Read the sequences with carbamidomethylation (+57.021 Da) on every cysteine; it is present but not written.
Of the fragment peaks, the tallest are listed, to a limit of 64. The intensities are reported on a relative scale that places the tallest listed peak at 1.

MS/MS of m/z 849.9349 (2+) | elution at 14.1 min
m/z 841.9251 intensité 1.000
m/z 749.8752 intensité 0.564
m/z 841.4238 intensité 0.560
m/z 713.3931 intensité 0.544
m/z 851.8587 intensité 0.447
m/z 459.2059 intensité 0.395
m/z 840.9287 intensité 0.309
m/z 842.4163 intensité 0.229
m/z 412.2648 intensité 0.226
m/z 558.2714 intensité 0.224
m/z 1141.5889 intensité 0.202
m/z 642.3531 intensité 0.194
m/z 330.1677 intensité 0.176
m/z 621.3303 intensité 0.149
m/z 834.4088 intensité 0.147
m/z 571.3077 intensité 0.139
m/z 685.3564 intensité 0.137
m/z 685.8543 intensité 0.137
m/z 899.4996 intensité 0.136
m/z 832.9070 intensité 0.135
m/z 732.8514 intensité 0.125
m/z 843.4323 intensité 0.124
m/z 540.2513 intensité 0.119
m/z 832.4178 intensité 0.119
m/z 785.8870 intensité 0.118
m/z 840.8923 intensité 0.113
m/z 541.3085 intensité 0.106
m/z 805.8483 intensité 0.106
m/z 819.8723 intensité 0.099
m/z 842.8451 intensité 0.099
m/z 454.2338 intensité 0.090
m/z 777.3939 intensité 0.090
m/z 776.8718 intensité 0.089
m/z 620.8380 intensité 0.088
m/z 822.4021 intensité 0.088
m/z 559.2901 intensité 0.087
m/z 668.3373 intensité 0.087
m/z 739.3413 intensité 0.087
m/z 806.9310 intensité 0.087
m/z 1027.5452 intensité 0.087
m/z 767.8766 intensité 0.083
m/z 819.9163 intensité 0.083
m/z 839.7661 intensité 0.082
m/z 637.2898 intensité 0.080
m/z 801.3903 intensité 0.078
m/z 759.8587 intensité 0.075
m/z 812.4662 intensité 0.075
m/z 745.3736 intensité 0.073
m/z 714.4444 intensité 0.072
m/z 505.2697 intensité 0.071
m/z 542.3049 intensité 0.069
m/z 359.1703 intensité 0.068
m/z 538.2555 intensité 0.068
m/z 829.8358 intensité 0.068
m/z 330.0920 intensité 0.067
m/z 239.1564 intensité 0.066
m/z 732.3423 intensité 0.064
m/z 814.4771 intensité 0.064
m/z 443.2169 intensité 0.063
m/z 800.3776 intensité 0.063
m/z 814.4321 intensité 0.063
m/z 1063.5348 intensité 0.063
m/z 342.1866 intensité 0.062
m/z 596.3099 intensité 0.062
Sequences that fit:
#1 SLEEVNQSVATEHKK: confident, 99%
Mods: none | Calculated mass: 1697.8584 Da | Mass error: -1.9 ppm | Matched intensity: 58% | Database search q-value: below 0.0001
Assigned peaks: [(841.9251, "prec-NH3 2+ M+1"), (749.8752, "y13 2+"), (841.4238, "prec-NH3 2+"), (713.3931, "y6"), (459.2059, "b4"), (840.9287, "prec-H2O 2+"), (412.2648, "y3"), (558.2714, "b5"), (1141.5889, "y10"), (642.3531, "y5"), (330.1677, "b3"), (571.3077, "y10 2+"), (685.3564, "y12 2+"), (685.8543, "y12 2+ M+1"), (899.4996, "y8"), (541.3085, "y4"), (776.8718, "b14 2+"), (620.8380, "y11 2+"), (1027.5452, "y9"), (767.8766, "b14-H2O 2+"), (812.4662, "y7"), (505.2697, "y9-H2O 2+"), (800.3776, "b7")]

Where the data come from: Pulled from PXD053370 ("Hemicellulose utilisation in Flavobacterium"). The sample was obtained from Flavobacterium sp. F52. Sample conditions: material: whole cells; medium: minimal A medium with glucose. Proteins were digested with trypsin. MS used: Orbitrap Fusion.